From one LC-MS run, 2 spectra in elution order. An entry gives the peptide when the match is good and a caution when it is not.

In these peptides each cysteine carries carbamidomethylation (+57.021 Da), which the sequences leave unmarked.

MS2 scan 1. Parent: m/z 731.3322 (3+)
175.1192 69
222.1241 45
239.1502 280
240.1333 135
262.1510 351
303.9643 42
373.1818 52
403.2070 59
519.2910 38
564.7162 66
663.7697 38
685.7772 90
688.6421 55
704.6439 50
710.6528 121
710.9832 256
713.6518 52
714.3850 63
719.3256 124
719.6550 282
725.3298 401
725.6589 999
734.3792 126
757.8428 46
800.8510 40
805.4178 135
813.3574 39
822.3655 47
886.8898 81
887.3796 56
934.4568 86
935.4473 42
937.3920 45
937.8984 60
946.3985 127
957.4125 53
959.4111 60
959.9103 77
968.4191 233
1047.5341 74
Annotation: y1 +R (175.1192) | y2 +S (262.1510) | y4 +KE (519.2910) | y6 +SQ (734.3792) | y7 +A (805.4178) | y7^2+ (403.2070) | y8 +E (934.4568) | y9 +L (1047.5341) | y13^2+ (757.8428) | y14^2+ +E (822.3655) | y15^2+ +E (886.8898) | y16^2+ +Y (968.4191) | y17^3+ +K (688.6421) | y3-H2O (373.1818) | y14-H2O^2+ (813.3574) | y16-H2O^2+ (959.4111) | y16-NH3^2+ (959.9103) | b2-H2O (239.1502) | b2-NH3 (240.1333) | b9-NH3^2+ (564.7162) | b11-NH3^2+ (685.7772) | b16-NH3^2+ (957.4125) | precursor-H2O^3+ (725.3298) | precursor-NH3^3+ (725.6589)
Ranking: {"QKYEETQAELEASQKESR plus a calcium ion in place of two protons (+37.947 Da), site not determined": 0.90}

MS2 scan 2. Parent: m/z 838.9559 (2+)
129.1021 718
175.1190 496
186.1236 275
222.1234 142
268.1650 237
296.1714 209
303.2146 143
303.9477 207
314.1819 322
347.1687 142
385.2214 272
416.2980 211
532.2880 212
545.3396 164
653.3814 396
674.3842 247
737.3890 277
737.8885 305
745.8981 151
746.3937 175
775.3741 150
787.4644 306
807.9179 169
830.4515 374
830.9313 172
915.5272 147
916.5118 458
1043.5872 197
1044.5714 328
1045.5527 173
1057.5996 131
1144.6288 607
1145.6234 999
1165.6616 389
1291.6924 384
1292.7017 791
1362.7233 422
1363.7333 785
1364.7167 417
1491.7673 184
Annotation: y1 +R (175.1190) | y2 +K (303.2146) | y3 +L (416.2980) | y4 +E (545.3396) | y5 +E (674.3842) | y6 +I (787.4644) | y7 +Q[Deamidated] (916.5118) | y8 +Q (1044.5714) | y9 +T (1145.6234) | y11 +AF (1363.7333) | y12 +Q (1491.7673) | y12^2+ (746.3937) | b2 +GK (186.1236) | b3 +Q (314.1819) | b4 +A (385.2214) | b5 +F (532.2880) | y12-H2O^2+ (737.3890) | y12-NH3^2+ (737.8885) | b3-H2O (296.1714) | QAF internal (347.1687)
Ranking: {"GKQAFTQQ[Deamidated]IEELKR": 0.40, "GKQAFTQ[Deamidated]QIEELKR": 0.30, "GKQAFTQQIEELKR at M+1": 0.25}

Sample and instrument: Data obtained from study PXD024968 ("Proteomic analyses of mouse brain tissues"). The analysed material came from Mus musculus. Tissue proteins run briefly into an SDS-PAGE gel, single band excised, trypsin digested; label-free shotgun LC-MS/MS on a Q Exactive HF; Mascot search against mouse SwissProt. Digestion enzyme: trypsin. Instrument: Q Exactive HF, HCD.